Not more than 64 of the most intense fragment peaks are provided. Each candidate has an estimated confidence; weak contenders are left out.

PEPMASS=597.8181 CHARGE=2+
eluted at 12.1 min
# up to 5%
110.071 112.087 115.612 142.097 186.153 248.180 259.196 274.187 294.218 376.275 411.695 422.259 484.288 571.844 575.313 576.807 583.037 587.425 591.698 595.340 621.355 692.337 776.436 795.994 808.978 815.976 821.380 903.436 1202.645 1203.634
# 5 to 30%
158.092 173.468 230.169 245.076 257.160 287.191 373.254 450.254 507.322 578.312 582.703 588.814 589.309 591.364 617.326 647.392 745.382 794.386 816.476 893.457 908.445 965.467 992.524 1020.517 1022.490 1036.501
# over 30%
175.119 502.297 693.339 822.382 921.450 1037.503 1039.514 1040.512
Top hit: (tmt)-GYQDEVVR, secure, 99%
Molecular formula: C49[13C]4H84N13[15N]O17
Mass error: -2.3 ppm
Intensity explained: 57%
Cleavages seen: 7 of 7
Taxon: Chaetomium thermophilum
Measured neutral mass: 1193.622 Da
Peak identities: y1+ at 175.119 | y2+ at 274.187 | y3+ at 373.254 | y4+ at 502.297 | y5+ at 617.326 | y6+ at 745.382 | y7+ at 908.445 | b1+ at 287.191 | b2+ at 450.254 | b3+ at 578.312 | b4+ at 693.339 | b5+ at 822.382 | b6+ at 921.450 | b7+ at 1020.517 | y1-NH3+ at 158.092 | y2-NH3+ at 257.160 | y4-H2O+ at 484.288 | b6-H2O+ at 903.436 | a1+ at 259.196 | a2+ at 422.259 | a5+ at 794.386 | a6+ at 893.457 | a7+ at 992.524 | precursor-H2O++ at 588.814 | precursor-NH3++ at 589.309 | internal DE at 245.076 | immonium R-NH3 at 112.087 | intact tag at 230.169

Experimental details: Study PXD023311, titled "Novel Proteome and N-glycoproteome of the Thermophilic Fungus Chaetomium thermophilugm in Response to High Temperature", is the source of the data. Organism(s): Thermochaetoides thermophila. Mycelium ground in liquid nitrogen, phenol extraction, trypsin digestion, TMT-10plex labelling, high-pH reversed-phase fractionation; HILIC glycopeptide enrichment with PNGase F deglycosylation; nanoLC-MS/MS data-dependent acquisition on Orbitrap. The sample: strain: CGMCC 3.17990; material: mycelium; medium: CCM medium; time: 3 days growth; temperature: 30, 50 and 55 °C mixed in one TMT set; fraction: 3. Enzymatic digestion was performed using trypsin. Note that the data were acquired on Q Exactive Plus with HCD fragmentation.